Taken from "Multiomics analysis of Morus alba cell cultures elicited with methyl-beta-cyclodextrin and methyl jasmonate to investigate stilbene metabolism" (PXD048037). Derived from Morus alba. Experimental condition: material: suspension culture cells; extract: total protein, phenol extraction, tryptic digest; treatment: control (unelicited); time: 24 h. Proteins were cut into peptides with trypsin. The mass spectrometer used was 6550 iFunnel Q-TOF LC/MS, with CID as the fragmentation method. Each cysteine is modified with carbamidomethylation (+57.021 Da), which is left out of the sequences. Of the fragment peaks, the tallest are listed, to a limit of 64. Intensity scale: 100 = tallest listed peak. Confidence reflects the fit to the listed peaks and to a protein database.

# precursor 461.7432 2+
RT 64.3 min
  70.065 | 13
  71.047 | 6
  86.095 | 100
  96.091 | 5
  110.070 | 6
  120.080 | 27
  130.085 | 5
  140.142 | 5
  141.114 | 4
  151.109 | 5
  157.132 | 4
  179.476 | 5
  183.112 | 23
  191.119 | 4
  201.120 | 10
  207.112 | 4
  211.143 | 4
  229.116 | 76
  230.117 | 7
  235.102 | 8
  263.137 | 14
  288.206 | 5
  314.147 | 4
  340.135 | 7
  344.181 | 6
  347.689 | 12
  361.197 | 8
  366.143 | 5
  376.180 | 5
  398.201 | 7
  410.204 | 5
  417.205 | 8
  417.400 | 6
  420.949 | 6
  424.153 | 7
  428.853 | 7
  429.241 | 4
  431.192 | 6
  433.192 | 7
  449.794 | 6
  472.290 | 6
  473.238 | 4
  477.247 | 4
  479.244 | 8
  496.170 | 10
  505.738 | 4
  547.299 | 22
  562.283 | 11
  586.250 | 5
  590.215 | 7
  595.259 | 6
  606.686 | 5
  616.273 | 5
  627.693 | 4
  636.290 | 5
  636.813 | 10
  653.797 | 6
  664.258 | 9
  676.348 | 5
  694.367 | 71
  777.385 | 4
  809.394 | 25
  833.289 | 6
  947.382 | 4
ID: LDFSVWR
Estimated confidence: 80%
Next best: none close
Measured neutral mass: 921.472 Da
Assigned peaks: 86.095 immonium L/I; 120.080 immonium F; 201.120 a(2)+; 229.116 b(2)+; 230.117 b(2)+ M+1; 347.689 y(5)++; 361.197 y(2)+; 376.180 b(3)+; 547.299 y(4)+; 562.283 b(5)+; 676.348 y(5)-H2O+; 694.367 y(5)+; 809.394 y(6)+